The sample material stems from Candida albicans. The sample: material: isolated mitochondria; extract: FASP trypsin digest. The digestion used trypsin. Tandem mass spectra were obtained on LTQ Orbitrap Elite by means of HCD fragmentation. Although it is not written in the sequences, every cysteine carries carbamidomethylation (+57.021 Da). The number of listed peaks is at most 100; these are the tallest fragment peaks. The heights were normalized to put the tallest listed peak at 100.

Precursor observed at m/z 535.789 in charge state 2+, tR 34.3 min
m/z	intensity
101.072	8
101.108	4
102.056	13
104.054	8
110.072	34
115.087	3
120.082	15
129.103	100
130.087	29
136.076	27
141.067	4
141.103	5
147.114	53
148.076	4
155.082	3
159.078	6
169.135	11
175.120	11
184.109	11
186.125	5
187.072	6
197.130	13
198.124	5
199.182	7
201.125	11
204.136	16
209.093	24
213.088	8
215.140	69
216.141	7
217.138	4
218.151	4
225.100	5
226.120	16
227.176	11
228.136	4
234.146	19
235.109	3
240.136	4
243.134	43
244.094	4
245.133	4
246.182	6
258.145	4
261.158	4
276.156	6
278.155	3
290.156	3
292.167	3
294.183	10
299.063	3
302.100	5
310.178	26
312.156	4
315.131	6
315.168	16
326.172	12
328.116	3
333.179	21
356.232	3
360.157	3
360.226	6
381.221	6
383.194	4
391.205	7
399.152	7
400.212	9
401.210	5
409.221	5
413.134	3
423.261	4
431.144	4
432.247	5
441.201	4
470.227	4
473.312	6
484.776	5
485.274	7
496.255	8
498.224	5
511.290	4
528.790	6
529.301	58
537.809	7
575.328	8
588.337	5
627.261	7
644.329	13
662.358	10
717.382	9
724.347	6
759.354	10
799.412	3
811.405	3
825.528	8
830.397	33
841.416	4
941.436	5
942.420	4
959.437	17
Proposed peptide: TGLHSPMISK
Match probability: 0.99
Not ruled out: none close
PTMs: none | Theoretical neutral mass: 1069.5590 Da | Share of listed intensity explained: 28% | Backbone bonds with an ion: 7 of 9 | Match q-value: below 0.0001 | Precursor neutral mass: 1069.563 Da
Identified fragments: 101.108 = Imm-K; 104.054 = Imm-M; 110.072 = Imm-H; 129.103 = y1-H2O; 130.087 = y1-NH3; 141.067 = b2-H2O; 147.114 = y1; 159.078 = b2; 234.146 = y2; 400.212 = y7^2; 409.221 = b4; 496.255 = b5; 575.328 = y5; 662.358 = y6; 724.347 = b7; 799.412 = y7
Likely also present: IEADDPVEGK/2 at m/z 536.76, with 204.136 = y2; 243.134 = b2; 333.179 = y3; 432.247 = y4; 529.301 = y5; 644.329 = y6; 759.354 = y7; 830.397 = y8; 959.437 = y9